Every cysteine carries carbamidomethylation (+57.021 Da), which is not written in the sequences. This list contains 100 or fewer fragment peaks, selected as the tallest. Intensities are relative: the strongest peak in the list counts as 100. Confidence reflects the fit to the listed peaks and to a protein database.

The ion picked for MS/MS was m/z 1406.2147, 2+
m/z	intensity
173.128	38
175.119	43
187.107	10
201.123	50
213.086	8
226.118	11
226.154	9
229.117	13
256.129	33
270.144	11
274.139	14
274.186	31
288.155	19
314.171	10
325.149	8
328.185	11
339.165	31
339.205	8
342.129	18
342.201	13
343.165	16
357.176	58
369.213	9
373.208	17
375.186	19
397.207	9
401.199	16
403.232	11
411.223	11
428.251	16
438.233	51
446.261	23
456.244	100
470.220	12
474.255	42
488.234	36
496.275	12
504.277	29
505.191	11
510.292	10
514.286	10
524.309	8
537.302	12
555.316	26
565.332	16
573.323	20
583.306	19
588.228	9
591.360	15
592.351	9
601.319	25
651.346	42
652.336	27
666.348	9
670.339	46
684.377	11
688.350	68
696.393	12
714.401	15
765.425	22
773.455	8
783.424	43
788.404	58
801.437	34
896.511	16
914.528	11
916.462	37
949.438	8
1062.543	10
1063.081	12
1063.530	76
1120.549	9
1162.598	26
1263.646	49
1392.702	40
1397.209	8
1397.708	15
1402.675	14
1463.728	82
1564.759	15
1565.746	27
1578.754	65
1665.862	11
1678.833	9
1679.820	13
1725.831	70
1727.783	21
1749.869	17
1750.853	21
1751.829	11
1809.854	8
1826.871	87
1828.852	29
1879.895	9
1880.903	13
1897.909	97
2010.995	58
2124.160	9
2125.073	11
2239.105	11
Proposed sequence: SISSVVDILATFDAETVFQHFT[Formyl]EVK
Match confidence: 85%
PTMs: formylation on T22; Formula: C128H195N29O42; Calculated monoisotopic mass: 2810.4014 Da; Precursor error: +4.8 ppm; Explained intensity: 65%; Cleavages seen: 20 of 24; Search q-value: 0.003
Labelled peaks:
504.277: y4
651.346: y5
788.404: y6
916.462: y7
1063.530: y8
1162.598: y9
1263.646: y10
1392.702: y11
1463.728: y12
1578.754: y13
1725.831: y14
1826.871: y15
1897.909: y16
949.438: y16++
2010.995: y17
1062.543: y18++
2239.105: y19
201.123: b2
288.155: b3
375.186: b4
474.255: b5
573.323: b6
688.350: b7
801.437: b8
914.528: b9
1809.854: y15-NH3
1879.895: y16-H2O
1880.903: y16-NH3
270.144: b3-H2O
357.176: b4-H2O
456.244: b5-H2O
555.316: b6-H2O
670.339: b7-H2O
783.424: b8-H2O
896.511: b9-H2O
173.128: a2
446.261: a5
1397.209: p-H2O++
1397.708: p-NH3++
187.107: int. SV
256.129: int. SSV-H2O
274.139: int. SSV
314.171: int. VVD
373.208: int. SSVV

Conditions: Sample details: organism: Metallosphaera javensis; material: whole cells; treatment: none (host monoculture). Digestion of the proteins employed trypsin. Mass spectrometer: Orbitrap Exploris 480. Fragmentation method: HCD.